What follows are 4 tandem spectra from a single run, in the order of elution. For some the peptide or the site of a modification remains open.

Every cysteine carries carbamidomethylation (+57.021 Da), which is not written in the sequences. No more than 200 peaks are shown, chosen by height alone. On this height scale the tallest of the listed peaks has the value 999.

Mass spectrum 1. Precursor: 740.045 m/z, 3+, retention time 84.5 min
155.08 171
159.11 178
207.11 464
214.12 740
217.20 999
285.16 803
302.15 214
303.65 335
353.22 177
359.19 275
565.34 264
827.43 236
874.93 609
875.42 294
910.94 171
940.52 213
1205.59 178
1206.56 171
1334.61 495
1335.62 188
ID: VNAIAPGFIESDM[Oxidation]TERIPNK
Confidence: weak, 60%
Peak labels: 1206.56 -> y10 | 910.94 -> y16(2+) | 214.12 -> b2 +VN | 285.16 -> b3 +A | 940.52 -> y8-64 | 302.15 -> internal PGF | 353.22 -> internal AIAP

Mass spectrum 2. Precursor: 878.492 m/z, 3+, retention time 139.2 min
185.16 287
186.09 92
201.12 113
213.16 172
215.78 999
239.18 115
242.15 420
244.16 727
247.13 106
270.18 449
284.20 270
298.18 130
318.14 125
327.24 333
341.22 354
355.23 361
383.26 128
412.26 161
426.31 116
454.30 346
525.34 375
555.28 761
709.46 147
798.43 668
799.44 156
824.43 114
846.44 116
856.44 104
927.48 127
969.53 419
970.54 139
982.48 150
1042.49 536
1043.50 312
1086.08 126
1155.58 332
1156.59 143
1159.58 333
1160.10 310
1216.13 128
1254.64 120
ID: VAIAGILAMEPSILVLDEPTAGLDPK
Confidence: strong, 90%
Peak labels: 244.16 -> y2 +PK | 798.43 -> y8 | 927.48 -> y9 +E | 1042.49 -> y10 +D | 1155.58 -> y11 +L | 1254.64 -> y12 +V | 284.20 -> b3 +VAI | 355.23 -> b4 +A | 412.26 -> b5 +G | 525.34 -> b6 +I | 709.46 -> b8 +LA | 969.53 -> b10 +ME | 824.43 -> y16-17(2+) | 327.24 -> a4 | 242.15 -> internal IAG | 298.18 -> internal PSI | 555.28 -> internal PTAGLD | 799.44 -> y8 iso1 | 970.54 -> b10 iso1 | 1043.50 -> y10 iso1

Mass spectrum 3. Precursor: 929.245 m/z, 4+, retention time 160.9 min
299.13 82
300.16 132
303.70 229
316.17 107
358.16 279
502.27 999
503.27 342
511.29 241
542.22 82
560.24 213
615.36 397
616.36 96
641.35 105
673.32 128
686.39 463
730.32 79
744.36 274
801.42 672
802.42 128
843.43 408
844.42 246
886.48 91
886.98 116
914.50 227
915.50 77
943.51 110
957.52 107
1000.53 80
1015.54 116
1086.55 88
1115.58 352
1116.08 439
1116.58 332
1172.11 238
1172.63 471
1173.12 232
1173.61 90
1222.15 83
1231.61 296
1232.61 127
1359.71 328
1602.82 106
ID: AMLEDIAVLTGGTVITEDLGLELKDTTIDALGQAAR
Confidence: strong, 90%
Peak labels: 502.27 -> y5 | 615.36 -> y6 +L | 686.39 -> y7 +A | 801.42 -> y8 +D | 914.50 -> y9 +I | 1015.54 -> y10 +T | 1231.61 -> y12 +DT | 1359.71 -> y13 +K | 886.48 -> y17(2+) | 1000.53 -> y19(2+) +DL | 1115.58 -> y21(2+) +TE | 1172.11 -> y22(2+) +I | 316.17 -> b3 +AML | 560.24 -> b5 +ED | 673.32 -> b6 +I | 744.36 -> b7 +A | 843.43 -> b8 +V | 542.22 -> b5-18 | 358.16 -> internal LED | 503.27 -> y5 iso1 | 616.36 -> y6 iso1 | 802.42 -> y8 iso1 | 915.50 -> y9 iso1 | 1116.08 -> y21(2+) iso1 | 1232.61 -> y12 iso1

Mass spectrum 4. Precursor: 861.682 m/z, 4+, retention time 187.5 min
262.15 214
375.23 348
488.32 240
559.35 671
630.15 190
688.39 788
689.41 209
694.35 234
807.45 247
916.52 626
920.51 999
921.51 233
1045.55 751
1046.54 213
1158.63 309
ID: LNHVETLILDEADEMLNMGFLEDIEAIISR
Confidence: strong, 90%
Peak labels: 262.15 -> y2 +SR | 375.23 -> y3 +I | 488.32 -> y4 +I | 559.35 -> y5 +A | 688.39 -> y6 +E | 916.52 -> y8 +DI | 1045.55 -> y9 +E | 1158.63 -> y10 +L | 694.35 -> b6 | 920.51 -> b8 +LI | 921.51 -> b8 iso1 | 1046.54 -> y9 iso1

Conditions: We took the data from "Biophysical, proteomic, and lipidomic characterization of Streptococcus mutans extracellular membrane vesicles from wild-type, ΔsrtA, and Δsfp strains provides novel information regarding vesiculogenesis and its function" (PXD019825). The sample originates from Streptococcus mutans serotype C. Recorded for this sample: material: cytoplasmic membrane; medium: Terleckyj defined medium; genotype: sfp deletion. Proteolysis: trypsin. Recorded on Q Exactive HF.